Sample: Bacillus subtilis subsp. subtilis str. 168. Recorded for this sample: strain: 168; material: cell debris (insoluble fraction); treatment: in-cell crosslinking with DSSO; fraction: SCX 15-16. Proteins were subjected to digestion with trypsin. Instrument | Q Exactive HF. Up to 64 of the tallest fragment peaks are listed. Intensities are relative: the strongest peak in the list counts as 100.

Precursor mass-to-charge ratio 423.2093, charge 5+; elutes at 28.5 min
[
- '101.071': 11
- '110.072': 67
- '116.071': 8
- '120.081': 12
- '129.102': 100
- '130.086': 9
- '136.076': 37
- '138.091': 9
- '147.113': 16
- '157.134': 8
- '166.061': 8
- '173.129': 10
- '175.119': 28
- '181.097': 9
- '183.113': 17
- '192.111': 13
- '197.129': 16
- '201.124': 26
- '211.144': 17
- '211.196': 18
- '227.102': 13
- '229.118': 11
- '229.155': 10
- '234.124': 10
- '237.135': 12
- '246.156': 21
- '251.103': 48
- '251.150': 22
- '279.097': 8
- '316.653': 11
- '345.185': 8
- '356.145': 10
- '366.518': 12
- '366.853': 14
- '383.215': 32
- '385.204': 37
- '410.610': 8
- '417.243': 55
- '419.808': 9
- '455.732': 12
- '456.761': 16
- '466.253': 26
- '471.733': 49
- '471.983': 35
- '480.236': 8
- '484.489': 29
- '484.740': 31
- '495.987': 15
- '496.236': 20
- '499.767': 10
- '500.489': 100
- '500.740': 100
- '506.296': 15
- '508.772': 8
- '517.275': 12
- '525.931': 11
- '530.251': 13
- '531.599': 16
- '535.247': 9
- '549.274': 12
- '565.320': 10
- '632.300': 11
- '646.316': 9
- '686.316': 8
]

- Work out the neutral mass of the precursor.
  By the relation M = (m/z − 1.00728) × 5, M is 2111.010 Da.

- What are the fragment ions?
  Q immonium (101.07); H immonium (110.07); Y immonium (136.08); y1 (175.12); y3^2 (192.11); a2 (201.12); b2 (229.12); y2 (246.16); PEE internal (356.15); y9^3 (366.52); y9^3 M+1 (366.85); y3 (383.22); prec-17^5 (419.81); y4-64 (466.25); y9-64^2 (517.28); y4 (530.25); y13^3 (531.60); y9^2 (549.27); y5-64 (565.32)

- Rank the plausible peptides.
  LDYQHTEKPEELVM(ox)HAR
Confidence: firm

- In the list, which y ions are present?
  y1, y2, y3, y4, y9 and y13.